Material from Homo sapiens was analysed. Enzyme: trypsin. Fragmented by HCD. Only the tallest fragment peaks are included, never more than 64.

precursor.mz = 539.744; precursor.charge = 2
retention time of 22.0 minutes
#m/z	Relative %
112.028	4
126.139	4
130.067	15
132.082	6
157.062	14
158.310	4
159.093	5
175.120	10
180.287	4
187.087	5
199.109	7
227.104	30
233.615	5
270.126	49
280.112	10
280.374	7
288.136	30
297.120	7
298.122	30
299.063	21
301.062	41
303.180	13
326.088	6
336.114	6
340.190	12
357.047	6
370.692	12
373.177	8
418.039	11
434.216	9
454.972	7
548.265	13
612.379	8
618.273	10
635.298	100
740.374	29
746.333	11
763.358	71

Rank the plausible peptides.
EWQSNMQR, probability 99%

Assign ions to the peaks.
175.120 y1 +R | 303.180 y2 +Q | 548.265 y4 +NM | 635.298 y5 +S | 763.358 y6 +Q | 618.273 y5-NH3 | 746.333 y6-NH3 | 373.177 y6-H2O²⁺ | 298.122 b2-H2O | 288.136 a2 | 159.093 W immonium

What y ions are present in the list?
y1, y2, y4, y5 and y6.

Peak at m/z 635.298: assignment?
It is y5 at m/z 635.298: the last 5 residues (SNMQR), charge 1+.

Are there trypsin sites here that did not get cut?
Missed sites: 0.

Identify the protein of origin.
Protein YAE1 homolog (YAE1, Q9NRH1), residues 33 to 40.